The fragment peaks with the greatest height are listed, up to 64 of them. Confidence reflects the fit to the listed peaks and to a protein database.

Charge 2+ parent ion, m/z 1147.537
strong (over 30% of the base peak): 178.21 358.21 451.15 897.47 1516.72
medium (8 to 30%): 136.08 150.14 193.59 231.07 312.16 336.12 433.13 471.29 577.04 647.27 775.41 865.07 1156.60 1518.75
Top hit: DGYDLTIGTSDTGTPVDDLPNK (0.90)
Mods: none; Calculated monoisotopic mass: 2293.0598 Da; Share of listed intensity explained: 72%; Protein match: Methyltransferase C9orf114 (LOC113500439, A0A7E5W8N0); Species: Trichoplusia ni; Order not shown by the fragments: D1-Y3, L5-I7, G8-D11, T12-T14, P15-D18, P20-K22
Fragment matches:
136.08 imm Y
312.16 int(PVD)
336.12 b3
358.21 y3
433.13 b4-H2O
451.15 b4
471.29 y4
647.27 b6-H2O
897.47 y8
1156.60 y11
1516.72 y15

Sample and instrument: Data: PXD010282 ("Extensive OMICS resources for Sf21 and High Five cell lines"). The study's record names Spodoptera frugiperda and Trichoplusia ni. The sample: strain: High Five; material: cells; extract: tryptic peptides, high pH reversed-phase prefractionated; method: MaxQuant Andromeda peak list, HCD FTMS. Protease for the digest: trypsin. Fragment m/z values are singly charged equivalents where a charge could be assigned, and as recorded otherwise.